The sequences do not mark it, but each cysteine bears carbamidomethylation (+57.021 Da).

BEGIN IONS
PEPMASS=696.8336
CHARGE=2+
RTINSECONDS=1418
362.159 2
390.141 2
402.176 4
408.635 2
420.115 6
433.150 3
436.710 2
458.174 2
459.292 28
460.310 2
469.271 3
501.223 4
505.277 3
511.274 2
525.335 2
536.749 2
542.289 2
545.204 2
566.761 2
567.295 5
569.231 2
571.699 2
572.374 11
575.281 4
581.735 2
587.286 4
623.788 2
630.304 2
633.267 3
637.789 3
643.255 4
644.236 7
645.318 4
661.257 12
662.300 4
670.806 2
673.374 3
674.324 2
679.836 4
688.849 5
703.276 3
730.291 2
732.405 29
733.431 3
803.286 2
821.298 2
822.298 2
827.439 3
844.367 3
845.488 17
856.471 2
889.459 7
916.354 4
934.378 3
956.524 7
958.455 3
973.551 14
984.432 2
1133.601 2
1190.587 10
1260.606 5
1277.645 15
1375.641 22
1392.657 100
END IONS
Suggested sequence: DSGCQLCLPSKK - almost certain
Intensity explained: 70% | Backbone bonds with an ion: 9 of 11 | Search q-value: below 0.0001 | Observed mass: 1391.653 Da
Fragment ions: b4 at 420.115; int. SGCQ at 433.150; y4 at 459.292; y9++ at 567.295; y5 at 572.374; y10-NH3++ at 587.286; b11++ at 623.788; y11-H2O++ at 630.304; a6 at 633.267; b6-H2O at 643.255; b6-NH3 at 644.236; b6 at 661.257; y6 at 732.405; b7-H2O at 803.286; b7 at 821.298; y7 at 845.488; b8-H2O at 916.354; b8 at 934.378; y8-NH3 at 956.524; y8 at 973.551; y9 at 1133.601; y10 at 1190.587; y11-NH3 at 1260.606; y11 at 1277.645; parent at 1392.657

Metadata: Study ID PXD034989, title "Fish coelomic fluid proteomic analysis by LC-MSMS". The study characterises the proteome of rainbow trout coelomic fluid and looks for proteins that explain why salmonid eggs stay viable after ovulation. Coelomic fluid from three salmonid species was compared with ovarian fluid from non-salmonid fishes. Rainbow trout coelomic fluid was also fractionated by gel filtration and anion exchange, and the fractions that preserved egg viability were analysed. enzyme=trypsin. Instrument = timsTOF Pro.